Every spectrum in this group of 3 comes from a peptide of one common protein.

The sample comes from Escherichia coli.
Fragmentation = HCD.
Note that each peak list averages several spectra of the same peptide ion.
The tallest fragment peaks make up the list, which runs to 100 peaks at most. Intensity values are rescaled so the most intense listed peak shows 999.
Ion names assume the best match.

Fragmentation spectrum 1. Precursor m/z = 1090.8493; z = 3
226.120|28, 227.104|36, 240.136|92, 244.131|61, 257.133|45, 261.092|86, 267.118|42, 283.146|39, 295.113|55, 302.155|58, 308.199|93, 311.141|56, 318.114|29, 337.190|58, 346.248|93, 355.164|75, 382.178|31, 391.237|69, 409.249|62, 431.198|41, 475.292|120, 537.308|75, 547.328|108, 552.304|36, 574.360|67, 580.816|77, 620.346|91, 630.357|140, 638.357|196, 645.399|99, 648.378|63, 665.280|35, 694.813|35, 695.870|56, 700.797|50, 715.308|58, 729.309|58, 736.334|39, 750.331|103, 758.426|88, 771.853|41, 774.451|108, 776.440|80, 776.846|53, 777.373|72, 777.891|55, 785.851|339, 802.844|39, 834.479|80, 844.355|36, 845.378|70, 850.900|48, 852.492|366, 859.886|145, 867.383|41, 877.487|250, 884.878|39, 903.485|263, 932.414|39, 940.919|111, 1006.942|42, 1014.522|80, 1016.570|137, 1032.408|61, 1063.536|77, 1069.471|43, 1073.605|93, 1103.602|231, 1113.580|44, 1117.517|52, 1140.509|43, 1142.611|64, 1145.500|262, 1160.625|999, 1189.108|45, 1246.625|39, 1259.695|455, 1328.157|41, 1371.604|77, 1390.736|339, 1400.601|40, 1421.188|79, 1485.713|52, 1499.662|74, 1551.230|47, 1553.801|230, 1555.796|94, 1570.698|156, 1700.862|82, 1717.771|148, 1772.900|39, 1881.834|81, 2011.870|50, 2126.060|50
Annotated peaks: y(3) +KAK 346.25; y(4) +E 475.29; y(5) +V 574.36; y(6) +A 645.40; y(8) +EE 903.49; y(9) +I 1016.57; y(10) +S 1103.60; y(10)++ 552.30; y(11) +G 1160.63; y(11)++ 580.82; y(12) +V 1259.70; y(12)++ 630.36; y(13) +M 1390.74; y(13)++ 695.87; y(14) +Y 1553.80; y(15) +F 1700.86; y(19) 2126.06; y(19)++ 1063.54; b(3) +GIM 302.16; b(4) +E 431.20; b(9) 1032.41; b(10) +L 1145.50; b(12) +PE 1371.60; b(13) +Q 1499.66; b(13)++ 750.33; b(14) +A 1570.70; b(14)++ 785.85; b(15) +F 1717.77; b(16)++ +Y 940.92; b(17) +M 2011.87; y(11)-H2O 1142.61; b(14)-H2O++ 776.85; b(16)-NH3++ 932.41; a(10) 1117.52; internal VGS-H2O 226.12; internal PE 227.10; internal VGS 244.13; internal ME 261.09; internal YM-CO 267.12; internal FY-CO 283.15; internal YM 295.11; internal FY 311.14; internal MEG 318.11; internal PEQ 355.16; internal AFY 382.18; internal PEQAFY 736.33
Suggested sequence: GIMEGEYDHLPEQAFYMVGSIEEAVEKAK
Probability: 0.99

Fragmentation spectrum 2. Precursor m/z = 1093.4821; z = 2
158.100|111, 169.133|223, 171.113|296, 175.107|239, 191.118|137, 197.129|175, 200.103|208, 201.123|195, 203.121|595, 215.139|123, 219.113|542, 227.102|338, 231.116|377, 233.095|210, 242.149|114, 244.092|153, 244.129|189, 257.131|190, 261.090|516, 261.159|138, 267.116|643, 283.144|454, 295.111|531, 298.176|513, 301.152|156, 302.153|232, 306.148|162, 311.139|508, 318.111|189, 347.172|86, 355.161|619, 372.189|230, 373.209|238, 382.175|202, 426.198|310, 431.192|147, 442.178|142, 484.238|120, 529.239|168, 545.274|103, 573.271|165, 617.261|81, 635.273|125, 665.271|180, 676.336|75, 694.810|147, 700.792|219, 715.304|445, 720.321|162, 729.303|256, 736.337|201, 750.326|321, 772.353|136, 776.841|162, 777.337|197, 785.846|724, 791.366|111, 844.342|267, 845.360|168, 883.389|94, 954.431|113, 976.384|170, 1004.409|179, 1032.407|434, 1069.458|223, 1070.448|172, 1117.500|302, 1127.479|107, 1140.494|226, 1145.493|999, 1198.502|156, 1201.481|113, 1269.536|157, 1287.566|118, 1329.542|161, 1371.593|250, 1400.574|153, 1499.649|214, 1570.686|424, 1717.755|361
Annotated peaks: y(2) +VG 175.11; y(3) +M 306.15; b(2) +GI 171.11; b(3) +M 302.15; b(4) +E 431.19; b(6) +GE 617.26; b(9) +YDH 1032.41; b(10) +L 1145.49; b(12) +PE 1371.59; b(13) +Q 1499.65; b(13)++ 750.33; b(14) +A 1570.69; b(14)++ 785.85; b(15) +F 1717.76; b(10)-H2O 1127.48; b(14)-H2O++ 776.84; b(14)-NH3++ 777.34; a(9) 1004.41; a(10) 1117.50; internal MEG 318.11; internal QAF 347.17; internal PEQ 355.16; internal AFY 382.18; internal PEQA 426.20; internal FYM 442.18; internal YDHL 529.24; internal PEQAF 573.27; internal PEQAFY 736.34
Suggested sequence: GIMEGEYDHLPEQAFYMVG
Probability: 0.99

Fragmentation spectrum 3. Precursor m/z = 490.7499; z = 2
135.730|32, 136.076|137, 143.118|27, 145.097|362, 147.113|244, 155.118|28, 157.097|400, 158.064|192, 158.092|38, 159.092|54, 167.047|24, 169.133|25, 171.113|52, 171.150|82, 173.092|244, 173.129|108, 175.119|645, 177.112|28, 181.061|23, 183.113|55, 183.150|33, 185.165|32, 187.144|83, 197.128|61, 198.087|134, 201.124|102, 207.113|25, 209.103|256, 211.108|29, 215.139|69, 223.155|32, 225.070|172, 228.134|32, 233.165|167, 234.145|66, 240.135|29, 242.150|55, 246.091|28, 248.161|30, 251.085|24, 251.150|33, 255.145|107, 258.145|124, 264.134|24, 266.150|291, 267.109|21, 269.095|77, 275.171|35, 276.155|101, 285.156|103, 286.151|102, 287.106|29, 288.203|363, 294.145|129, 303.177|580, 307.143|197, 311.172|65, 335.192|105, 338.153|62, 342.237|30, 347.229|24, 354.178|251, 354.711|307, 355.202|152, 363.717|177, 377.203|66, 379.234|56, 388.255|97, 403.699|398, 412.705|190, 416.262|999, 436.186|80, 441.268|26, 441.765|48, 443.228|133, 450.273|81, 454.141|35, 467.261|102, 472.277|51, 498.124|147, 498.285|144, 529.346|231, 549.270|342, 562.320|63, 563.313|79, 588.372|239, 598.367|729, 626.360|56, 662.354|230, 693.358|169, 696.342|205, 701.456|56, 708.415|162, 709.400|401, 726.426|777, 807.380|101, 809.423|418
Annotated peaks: y(1) +R 175.12; y(2) +Q 303.18; y(3) +L 416.26; y(4) +I 529.35; y(5) +S(ph) 696.34; y(6)++ +Q 412.71; b(2) +GV 157.10; b(3) +Q 285.16; y(1)-NH3 158.09; y(2)-NH3 286.15; y(5)-H3PO4 598.37; y(6)-H3PO4 726.43; y(6)-NH3 807.38; y(6)-H3PO4++ 363.72; y(6)-H2O++ 403.70; b(4)-H3PO4 354.18; b(5)-H3PO4 467.26; p-H3PO4++ 441.77; internal VQ 228.13; internal LQ 242.15
Suggested sequence: GVQS(ph)ILQR
Probability: 0.99

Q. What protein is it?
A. ATP synthase subunit beta (atpD, P0ABB4).

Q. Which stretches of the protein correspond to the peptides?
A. GVQSILQR (360-367), GIMEGEYDHLPEQAFYMVG (430-448), GIMEGEYDHLPEQAFYMVGSIEEAVEKAK (430-458).

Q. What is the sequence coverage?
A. They account for 37 of the protein's 460 residues (8%).